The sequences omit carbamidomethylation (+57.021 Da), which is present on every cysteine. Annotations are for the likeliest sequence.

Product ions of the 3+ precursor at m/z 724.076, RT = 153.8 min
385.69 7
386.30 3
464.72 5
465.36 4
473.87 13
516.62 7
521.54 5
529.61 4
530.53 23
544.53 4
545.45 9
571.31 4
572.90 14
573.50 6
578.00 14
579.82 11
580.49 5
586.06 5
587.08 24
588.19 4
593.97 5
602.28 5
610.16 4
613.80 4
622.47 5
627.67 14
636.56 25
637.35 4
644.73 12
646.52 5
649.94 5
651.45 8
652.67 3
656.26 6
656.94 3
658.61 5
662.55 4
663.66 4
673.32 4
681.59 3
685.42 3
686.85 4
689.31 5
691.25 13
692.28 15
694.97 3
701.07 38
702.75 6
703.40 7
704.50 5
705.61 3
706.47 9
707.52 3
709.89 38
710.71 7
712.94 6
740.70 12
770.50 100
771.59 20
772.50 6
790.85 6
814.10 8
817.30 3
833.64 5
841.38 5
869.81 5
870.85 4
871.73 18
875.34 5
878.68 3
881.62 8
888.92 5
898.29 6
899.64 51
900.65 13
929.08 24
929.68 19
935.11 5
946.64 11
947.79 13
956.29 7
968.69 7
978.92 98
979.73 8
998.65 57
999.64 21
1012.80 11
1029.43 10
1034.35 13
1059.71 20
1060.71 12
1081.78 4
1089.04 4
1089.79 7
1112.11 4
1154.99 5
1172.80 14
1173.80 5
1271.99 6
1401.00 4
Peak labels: 770.50 = y7, 998.65 = y9, 691.25 = y12++, 814.10 = y14++, 871.73 = y15++, 929.08 = y16++, 978.92 = y17++, 1029.43 = y18++, 946.64 = b8, 473.87 = b8++, 1059.71 = b9, 530.53 = b9++, 1172.80 = b10, 587.08 = b10++, 636.56 = b11++, 1401.00 = b12, 701.07 = b12++, 1012.80 = b18++, 881.62 = y8-H2O, 578.00 = b10-H2O++, 627.67 = b11-H2O++, 740.70 = y13++ or b13-H2O++, 899.64 = y8 or b16++, 771.59 = y7 isotope, 999.64 = y9 isotope, 1060.71 = b9 isotope, 1173.80 = b10 isotope
Top hit: LTVDDFVRILVEPDNALLK
Chance of being right: 0.99
Mods: none; Calculated mass: 2169.2045 Da; Intensity explained: 59%; Backbone bonds with an ion: 12 of 18

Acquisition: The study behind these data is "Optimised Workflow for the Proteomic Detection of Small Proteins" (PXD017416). Sample organism: Bacillus subtilis subsp. subtilis str. 168. Sample details: strain: 168 trp+; material: cells; extract: Lys-C digest; method: LTQ Orbitrap Elite, CID. How were the ions fragmented? By CID. MS2 resolution: low (0.5 m/z tolerance).